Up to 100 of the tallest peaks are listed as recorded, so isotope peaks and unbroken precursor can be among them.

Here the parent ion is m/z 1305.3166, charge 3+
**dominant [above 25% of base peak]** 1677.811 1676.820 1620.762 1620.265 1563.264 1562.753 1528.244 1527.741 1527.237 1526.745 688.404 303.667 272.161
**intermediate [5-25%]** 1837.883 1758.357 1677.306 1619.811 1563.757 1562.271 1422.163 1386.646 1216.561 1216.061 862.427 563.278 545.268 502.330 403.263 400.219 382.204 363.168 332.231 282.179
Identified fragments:
332.231  y3
403.263  y4
502.330  y5
688.404  y7
1526.745  y28²⁺
1562.271  y29²⁺
1619.811  y30²⁺
272.161  b3
400.219  b4
563.278  b5
862.427  b8
382.204  b4-H2O
545.268  b5-H2O
282.179  int. API
363.168  int. AQY
1527.237  y28²⁺ iso1
1527.741  y28²⁺ iso2
1528.244  y28²⁺ iso3
Sequence: SLAQYLDAPIAIIDYAQDDDSSREEGYIIGEVAGKK
ID confidence: 90%
Other contenders: none in contention
PTMs: none
Theoretical neutral mass: 3912.9269 Da
Error: +0.3 ppm
Explained intensity: 56%
Stretches of unproven order: S1-A3, P9-I29, G30-E31, G34-K36

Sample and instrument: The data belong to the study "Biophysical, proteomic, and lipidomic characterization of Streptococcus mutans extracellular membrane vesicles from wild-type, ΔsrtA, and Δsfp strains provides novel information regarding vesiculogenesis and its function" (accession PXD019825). The sample analysed here came from Streptococcus mutans serotype C. Sample details: material: cytoplasmic membrane; medium: Terleckyj defined medium; genotype: wild type. Digestion enzyme: trypsin. Data were collected on Q Exactive HF.